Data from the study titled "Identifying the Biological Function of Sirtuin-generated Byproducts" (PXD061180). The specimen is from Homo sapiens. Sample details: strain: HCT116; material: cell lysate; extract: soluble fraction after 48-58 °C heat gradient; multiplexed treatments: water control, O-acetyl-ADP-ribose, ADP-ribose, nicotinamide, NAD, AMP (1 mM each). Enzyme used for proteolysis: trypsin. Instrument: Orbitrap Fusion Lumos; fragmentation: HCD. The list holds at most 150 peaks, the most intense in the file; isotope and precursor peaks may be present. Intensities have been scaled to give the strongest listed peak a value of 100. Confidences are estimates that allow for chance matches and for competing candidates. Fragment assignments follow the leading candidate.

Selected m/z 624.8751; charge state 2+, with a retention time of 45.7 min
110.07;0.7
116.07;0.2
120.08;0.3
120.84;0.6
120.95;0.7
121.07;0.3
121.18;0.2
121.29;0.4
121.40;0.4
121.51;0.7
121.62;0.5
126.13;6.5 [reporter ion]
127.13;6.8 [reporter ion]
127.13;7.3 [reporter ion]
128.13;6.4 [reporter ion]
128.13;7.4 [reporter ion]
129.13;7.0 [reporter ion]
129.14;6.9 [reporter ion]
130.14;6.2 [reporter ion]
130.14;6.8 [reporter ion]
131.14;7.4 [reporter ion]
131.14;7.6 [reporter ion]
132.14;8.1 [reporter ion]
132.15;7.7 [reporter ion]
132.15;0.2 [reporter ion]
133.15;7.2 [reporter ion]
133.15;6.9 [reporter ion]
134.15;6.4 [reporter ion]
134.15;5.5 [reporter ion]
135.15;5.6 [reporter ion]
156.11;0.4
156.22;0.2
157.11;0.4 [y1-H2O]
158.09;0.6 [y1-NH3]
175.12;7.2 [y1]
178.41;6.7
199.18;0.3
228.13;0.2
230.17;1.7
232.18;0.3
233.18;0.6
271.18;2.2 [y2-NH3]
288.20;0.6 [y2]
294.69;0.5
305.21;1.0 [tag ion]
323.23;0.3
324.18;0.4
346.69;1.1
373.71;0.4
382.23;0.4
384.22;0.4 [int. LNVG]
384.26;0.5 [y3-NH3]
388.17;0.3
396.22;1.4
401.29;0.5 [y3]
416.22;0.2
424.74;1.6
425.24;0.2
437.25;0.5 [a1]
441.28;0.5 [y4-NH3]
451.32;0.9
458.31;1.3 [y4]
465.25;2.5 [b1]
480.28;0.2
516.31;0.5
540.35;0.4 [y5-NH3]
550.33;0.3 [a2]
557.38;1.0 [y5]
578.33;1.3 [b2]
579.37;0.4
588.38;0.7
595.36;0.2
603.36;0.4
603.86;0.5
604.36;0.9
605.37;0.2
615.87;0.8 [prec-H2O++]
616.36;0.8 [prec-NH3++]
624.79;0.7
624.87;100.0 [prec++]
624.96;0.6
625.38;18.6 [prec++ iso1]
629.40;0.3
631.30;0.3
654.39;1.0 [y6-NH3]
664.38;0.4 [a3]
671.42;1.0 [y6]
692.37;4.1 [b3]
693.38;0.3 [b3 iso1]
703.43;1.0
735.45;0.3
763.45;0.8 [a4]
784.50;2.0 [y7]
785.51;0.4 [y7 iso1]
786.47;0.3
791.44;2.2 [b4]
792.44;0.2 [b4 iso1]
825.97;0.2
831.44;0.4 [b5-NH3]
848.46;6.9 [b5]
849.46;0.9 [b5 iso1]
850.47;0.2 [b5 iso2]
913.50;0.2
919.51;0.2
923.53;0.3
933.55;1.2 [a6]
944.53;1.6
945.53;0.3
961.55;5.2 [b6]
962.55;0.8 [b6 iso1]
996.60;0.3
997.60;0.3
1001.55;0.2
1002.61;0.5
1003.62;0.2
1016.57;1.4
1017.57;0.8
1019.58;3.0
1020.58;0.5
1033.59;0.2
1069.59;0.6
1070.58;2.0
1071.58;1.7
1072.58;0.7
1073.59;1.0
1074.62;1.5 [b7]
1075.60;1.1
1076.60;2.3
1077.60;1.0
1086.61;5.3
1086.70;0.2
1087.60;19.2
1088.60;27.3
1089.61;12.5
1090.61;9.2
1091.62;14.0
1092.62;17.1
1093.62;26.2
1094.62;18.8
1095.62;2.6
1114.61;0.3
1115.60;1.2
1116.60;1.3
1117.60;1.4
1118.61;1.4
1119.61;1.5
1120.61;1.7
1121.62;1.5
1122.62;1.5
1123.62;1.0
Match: (tmtpro)-C(cam)LNVGLIR - very high, 99%
PTMs: a TMTpro tag on the N-terminus and carbamidomethylation on C1
Formula: C48[13C]7H98N14[15N]2O14S
Intensity explained: 58%
Backbone bonds with an ion: 7 of 7
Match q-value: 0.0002
Protein match: Interleukin-1 receptor-associated kinase 4 (IRAK4, Q9NWZ3)
Location: 13-20
Organism: Homo sapiens
Measured neutral mass: 1247.736 Da
Stretches of unproven order: none